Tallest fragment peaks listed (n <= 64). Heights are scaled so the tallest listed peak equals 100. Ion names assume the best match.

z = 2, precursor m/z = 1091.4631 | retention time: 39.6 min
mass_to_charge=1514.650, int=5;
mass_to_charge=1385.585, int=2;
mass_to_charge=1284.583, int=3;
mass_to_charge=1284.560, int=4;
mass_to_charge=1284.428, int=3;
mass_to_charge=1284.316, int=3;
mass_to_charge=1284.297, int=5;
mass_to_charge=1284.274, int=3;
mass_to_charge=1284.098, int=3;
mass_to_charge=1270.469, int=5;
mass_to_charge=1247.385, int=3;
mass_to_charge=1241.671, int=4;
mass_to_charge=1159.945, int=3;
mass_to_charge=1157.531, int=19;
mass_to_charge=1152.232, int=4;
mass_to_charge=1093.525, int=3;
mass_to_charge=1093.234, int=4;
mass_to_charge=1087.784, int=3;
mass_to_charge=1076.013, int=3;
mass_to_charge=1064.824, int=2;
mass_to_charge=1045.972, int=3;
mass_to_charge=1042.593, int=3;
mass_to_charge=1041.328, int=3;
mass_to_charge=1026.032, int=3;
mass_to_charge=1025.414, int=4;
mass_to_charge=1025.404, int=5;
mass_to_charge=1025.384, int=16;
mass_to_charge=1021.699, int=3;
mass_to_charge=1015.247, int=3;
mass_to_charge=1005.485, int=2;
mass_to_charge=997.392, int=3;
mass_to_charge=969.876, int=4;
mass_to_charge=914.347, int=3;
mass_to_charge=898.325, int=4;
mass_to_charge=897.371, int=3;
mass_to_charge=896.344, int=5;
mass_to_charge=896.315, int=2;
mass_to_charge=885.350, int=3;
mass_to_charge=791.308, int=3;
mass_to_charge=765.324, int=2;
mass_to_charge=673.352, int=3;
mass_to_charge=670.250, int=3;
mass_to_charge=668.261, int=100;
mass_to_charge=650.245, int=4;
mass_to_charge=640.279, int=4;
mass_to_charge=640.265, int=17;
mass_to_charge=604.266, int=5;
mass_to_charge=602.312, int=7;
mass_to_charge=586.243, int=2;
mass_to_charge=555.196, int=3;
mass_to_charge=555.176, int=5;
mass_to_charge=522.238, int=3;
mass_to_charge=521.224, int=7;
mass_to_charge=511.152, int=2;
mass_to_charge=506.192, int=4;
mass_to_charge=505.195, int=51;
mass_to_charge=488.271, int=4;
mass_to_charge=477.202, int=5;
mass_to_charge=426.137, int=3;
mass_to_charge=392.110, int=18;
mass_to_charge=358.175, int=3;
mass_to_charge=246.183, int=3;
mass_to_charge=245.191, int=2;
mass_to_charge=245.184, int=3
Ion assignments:
mz,ion
245.184,y2
488.271,y5
602.312,y6
673.352,y7
1157.531,y11
1514.650,y14
392.110,b3
505.195,b4
668.261,b5
765.324,b6
896.344,b7
1025.404,b8
650.245,b5-H2O
477.202,a4
640.265,a5
521.224,internal-DELY
Leading candidate: M(ox)DELYPMEPEEEANGGEIL (almost certain)
Modifications: oxidation on M1; Chemical formula: C92H140N20O37S2; Calculated mass: 2180.9130 Da; Precursor mass error: -0.6 ppm; Explained intensity: 61%; Bond coverage: 10 of 18; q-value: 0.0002; Protein: Proenkephalin-A (Penk, P22005); Location: 114-132; Species: Mus musculus; Measured neutral mass: 2180.912 Da; Order not shown by the fragments: M1-E3, P9-E12, G15-E17

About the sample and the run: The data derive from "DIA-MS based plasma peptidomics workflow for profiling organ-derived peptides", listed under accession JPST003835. Source species: Mus musculus. Endogenous peptide extraction from mouse plasma (6 µL equivalent) and organs (400 µg equivalent); timsTOF HT LC-MS with DDA and DIA acquisition; some liver DDA runs compare precursor charge ranges 1-5 and 2-5. Experimental condition: material: cerebellum; extract: endogenous peptide extract. The spectra come from peptides that were not subjected to protease digestion. MS instrument: timsTOF HT.